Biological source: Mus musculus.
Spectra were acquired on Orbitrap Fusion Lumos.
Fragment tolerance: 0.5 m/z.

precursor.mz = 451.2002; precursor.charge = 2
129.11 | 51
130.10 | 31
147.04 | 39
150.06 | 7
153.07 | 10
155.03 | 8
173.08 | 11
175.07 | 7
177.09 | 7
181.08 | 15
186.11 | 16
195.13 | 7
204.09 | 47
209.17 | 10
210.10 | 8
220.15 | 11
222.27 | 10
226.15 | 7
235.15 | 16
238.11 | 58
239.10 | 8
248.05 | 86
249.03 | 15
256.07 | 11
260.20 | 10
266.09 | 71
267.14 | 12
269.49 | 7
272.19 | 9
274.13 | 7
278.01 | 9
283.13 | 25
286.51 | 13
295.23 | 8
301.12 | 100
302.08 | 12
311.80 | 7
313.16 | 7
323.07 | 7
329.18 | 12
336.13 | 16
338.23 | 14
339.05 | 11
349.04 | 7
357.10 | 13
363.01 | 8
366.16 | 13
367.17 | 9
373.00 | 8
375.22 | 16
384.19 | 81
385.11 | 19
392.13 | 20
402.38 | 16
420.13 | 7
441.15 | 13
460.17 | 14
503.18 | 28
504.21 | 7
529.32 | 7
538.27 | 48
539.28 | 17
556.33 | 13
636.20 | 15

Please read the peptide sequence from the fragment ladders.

The precursor m/z of 451.2002 at charge 2+ translates to a neutral mass of 900.386 Da.

Series: y; read from: C-terminus; start: water plus a proton (19.018):
y1 147.04: +128.02 = K/Q
y2 204.09: +57.05 = G
y3 301.12: +97.03 = P
y 636.20: +335.08 = residues not identified by this step
The whole peptide (MH+) lies 265.19 above the last y ion, matching maybe H + K/Q; order not shown

The b ladder begins at 1.007 (a proton) and is read from the N-terminus:
b 129.11: +128.10 = maybe K/Q, or A + G; order not shown
b 266.09: +136.98 = H
b 363.01: +96.92 = P
b 420.13: +57.12 = G

Across the two ladders, b 420.13 to the complement of y 301.12: 181.15 = residues not identified by this step

Putting the steps together: <gap 128.10>HPG<gap 181.15>PG(K/Q). This is not a full sequence.

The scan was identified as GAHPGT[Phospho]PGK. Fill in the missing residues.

128.10 = GA (calculated 128.059)
181.15 = T[Phospho] (calculated 181.014)
Peptide mass: 900.385 Da (calculated).

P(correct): 99%
Peaks accounted for:
  147.04 y1
  204.09 y2
  301.12 y3
  636.20 y6
  129.11 b2
  266.09 b3
  363.01 b4
  420.13 b5
  186.11 y2-H2O
  283.13 y3-H2O
  384.19 y4-H3PO4
  441.15 y5-H3PO4
  538.27 y6-H3PO4
  248.05 b3-H2O
  503.18 b6-H3PO4
  238.11 a3
  402.38 p-H3PO4^2+
  385.11 y4-H3PO4 iso1
  504.21 b6-H3PO4 iso1